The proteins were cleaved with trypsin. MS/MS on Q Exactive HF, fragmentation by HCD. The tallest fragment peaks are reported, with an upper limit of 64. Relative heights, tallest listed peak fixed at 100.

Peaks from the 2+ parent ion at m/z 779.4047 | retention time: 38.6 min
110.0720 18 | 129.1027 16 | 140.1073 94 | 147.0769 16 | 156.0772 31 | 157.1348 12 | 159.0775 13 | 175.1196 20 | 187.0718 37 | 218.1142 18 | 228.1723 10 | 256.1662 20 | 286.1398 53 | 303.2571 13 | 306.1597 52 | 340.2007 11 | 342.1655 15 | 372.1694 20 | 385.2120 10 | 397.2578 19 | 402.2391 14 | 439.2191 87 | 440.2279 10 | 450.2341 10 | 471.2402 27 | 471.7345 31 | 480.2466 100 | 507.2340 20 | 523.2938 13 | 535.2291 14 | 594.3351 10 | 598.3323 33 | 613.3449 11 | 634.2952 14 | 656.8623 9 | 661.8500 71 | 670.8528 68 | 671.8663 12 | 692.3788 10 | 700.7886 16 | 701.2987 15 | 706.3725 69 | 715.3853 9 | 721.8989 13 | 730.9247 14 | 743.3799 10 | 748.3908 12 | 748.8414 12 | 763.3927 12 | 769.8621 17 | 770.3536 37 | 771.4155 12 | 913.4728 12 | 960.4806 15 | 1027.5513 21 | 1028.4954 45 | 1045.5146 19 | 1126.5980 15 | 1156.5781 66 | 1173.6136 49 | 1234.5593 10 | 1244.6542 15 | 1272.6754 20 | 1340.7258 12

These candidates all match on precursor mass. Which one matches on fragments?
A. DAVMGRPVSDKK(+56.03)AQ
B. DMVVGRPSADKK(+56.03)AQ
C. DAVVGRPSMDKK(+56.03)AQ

Answer: C (DAVVGRPSMDKK(+56.03)AQ). Count of matched b and y ions: 13 for A, 10 for B and 17 for C.

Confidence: 90%
Fragment annotation:
mz,ion
147.0769,y1
159.0775,a2
187.0718,b2
218.1142,y2
228.1723,internal K(+56.03)A-CO
256.1662,internal K(+56.03)A
286.1398,b3
385.2120,b4
402.2391,y3
471.7345,y8-H2O++
598.3323,b6
661.8500,b12-H2O++
670.8528,b12++
706.3725,b13++
721.8989,y13++
743.3799,internal PSMDKK(+56.03)
913.4728,b9
960.4806,y8
1028.4954,b10
1156.5781,b11
1173.6136,y10
1272.6754,y11
1340.7258,b12